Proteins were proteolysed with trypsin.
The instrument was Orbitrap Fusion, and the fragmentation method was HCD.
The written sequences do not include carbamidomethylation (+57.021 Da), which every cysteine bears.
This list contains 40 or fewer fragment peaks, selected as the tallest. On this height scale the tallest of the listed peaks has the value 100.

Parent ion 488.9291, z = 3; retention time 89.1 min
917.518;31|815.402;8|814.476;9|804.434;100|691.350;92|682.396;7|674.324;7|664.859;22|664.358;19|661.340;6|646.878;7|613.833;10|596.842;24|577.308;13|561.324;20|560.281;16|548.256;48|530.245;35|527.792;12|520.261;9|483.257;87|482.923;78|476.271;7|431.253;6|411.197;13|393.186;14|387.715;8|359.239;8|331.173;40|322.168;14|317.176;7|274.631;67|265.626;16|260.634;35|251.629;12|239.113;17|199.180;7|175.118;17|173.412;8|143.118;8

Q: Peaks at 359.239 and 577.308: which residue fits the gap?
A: The residue mass of tryptophan (W) with dioxidation is 218.069, which matches the gap of 218.069.

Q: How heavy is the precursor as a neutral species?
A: It is 1463.765 Da, since (m/z − 1.00728) × 3 gives that value.

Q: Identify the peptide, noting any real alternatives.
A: HTATHLLNW[+31.9898]ALR
Certainty: 90%

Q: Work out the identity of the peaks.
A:
y6+: 804.434
y5+: 691.350
precursor-H2O+++ isotope: 483.257
precursor-H2O+++: 482.923
b5++: 274.631
b5+: 548.256
b6++: 331.173
b5-H2O+: 530.245
y7+: 917.518
y11++ isotope: 664.859
y11++: 664.358
b2+: 239.113
y1+: 175.118
b5-H2O++: 265.626
y4-NH3+: 560.281
b4-H2O+: 393.186
b6-H2O++: 322.168
y4+: 577.308
b4+: 411.197
y8++: 527.792
y10++: 613.833
a5+: 520.261
b7++: 387.715
y3+: 359.239
y5-NH3+: 674.324
b6+: 661.340

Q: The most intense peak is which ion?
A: The annotation at m/z 804.434 is y6+, which stands for the last 6 residues (LNWALR), charge 1+.

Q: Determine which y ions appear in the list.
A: y1, y3, y4, y5, y6, y7, y8, y10 and y11.